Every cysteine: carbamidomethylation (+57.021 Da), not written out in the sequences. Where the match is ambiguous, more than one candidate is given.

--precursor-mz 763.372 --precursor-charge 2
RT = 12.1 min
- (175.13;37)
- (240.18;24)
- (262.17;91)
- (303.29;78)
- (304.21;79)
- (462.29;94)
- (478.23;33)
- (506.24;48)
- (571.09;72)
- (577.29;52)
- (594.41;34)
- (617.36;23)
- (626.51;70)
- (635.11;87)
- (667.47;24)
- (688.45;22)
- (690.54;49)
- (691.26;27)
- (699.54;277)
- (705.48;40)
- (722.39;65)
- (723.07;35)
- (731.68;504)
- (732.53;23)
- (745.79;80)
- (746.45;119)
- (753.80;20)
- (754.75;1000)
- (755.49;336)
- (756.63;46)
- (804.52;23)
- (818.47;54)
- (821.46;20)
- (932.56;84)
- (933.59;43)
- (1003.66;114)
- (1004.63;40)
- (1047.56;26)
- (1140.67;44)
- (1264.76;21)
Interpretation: QEQHANLKDAESR
ID confidence: 0.99
Modifications: none
Elemental formula: C61H100N22O24
Monoisotopic mass: 1524.7281 Da
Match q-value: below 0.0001
Residues whose order the peaks leave open: K8-D9, A10-E11
Assignments:
- (175.13;37) <y1>
- (240.18;24) <b2-H2O>
- (262.17;91) <y2>
- (303.29;78) <none>
- (304.21;79) <none>
- (462.29;94) <y4>
- (478.23;33) <none>
- (506.24;48) <b4-NH3>
- (571.09;72) <y10^2>
- (577.29;52) <none>
- (594.41;34) <b5>
- (617.36;23) <none>
- (626.51;70) <none>
- (635.11;87) <y11^2>
- (667.47;24) <none>
- (688.45;22) <y6-NH3>
- (690.54;49) <none>
- (691.26;27) <b6-NH3>
- (699.54;277) <y12^2>
- (705.48;40) <y6>
- (722.39;65) <none>
- (723.07;35) <none>
- (731.68;504) <none>
- (732.53;23) <none>
- (745.79;80) <none>
- (746.45;119) <none>
- (753.80;20) <none>
- (754.75;1000) <parent-H2O^2>
- (755.49;336) <none>
- (756.63;46) <none>
- (804.52;23) <b7-NH3>
- (818.47;54) <y7>
- (821.46;20) <b7>
- (932.56;84) <y8>
- (933.59;43) <y8 13C>
- (1003.66;114) <y9>
- (1004.63;40) <y9 13C>
- (1047.56;26) <b9-NH3>
- (1140.67;44) <y10>
- (1264.76;21) <b11>

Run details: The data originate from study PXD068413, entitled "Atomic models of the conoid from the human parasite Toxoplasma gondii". Organism: Toxoplasma gondii. Proteolytic enzyme: trypsin. Data acquired on Orbitrap Eclipse. Fragment m/z values are accurate only to about 0.5.